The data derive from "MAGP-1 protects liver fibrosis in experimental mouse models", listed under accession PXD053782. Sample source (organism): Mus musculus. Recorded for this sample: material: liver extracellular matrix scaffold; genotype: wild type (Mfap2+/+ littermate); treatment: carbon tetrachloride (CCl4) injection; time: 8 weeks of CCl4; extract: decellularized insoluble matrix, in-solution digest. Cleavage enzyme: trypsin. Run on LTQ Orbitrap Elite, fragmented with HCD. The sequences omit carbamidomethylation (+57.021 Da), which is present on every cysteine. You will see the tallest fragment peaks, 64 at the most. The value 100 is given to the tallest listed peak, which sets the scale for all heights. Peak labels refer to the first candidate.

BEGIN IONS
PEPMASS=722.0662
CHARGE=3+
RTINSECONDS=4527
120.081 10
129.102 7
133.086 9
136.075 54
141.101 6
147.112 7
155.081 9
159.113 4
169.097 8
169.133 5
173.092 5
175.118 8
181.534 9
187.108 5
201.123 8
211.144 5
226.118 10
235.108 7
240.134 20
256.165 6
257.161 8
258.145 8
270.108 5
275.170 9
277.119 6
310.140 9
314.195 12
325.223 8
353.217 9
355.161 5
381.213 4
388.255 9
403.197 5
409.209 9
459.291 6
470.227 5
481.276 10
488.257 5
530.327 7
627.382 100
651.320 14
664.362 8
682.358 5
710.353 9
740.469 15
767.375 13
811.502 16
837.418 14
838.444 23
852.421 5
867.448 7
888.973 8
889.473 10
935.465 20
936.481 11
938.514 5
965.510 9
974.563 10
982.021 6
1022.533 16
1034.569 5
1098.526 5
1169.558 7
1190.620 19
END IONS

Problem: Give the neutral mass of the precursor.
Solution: In daltons, 2163.177, from (m/z − 1.00728) × 3.

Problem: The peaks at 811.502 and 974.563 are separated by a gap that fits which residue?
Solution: That is a gap of 163.061, so it matches tyrosine (Y) (residue mass 163.063).

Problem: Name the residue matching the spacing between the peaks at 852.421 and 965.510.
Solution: The gap equals 113.089 and corresponds to leucine or isoleucine (L/I), which has a residue mass of 113.084.

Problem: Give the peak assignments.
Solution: a2 at 129.102 | Y immonium at 136.075 | PA-CO internal at 141.101 | y1 at 147.112 | GP internal at 155.081 | PA internal at 169.097 | IP internal at 211.144 | GPA internal at 226.118 | AY internal at 235.108 | PAA internal at 240.134 | b3 at 256.165 | y2-H2O at 257.161 | y2-NH3 at 258.145 | y2 at 275.170 | PPD internal at 310.140 | y6++ at 314.195 | a4 at 325.223 | b4 at 353.217 | y3 at 388.255 | PAYA internal at 403.197 | VPPD internal at 409.209 | y4 at 459.291 | PAALQ internal at 481.276 | y5 at 530.327 | y6 at 627.382 | b7 at 664.362 | y7 at 740.469 | y8 at 811.502 | b9 at 852.421 | b10 at 965.510 | y9 at 974.563 | b11 at 1022.533 | b13 at 1190.620

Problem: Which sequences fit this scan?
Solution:
  VGVPPDVMGIGPAYAIPAALQK (high, 99%)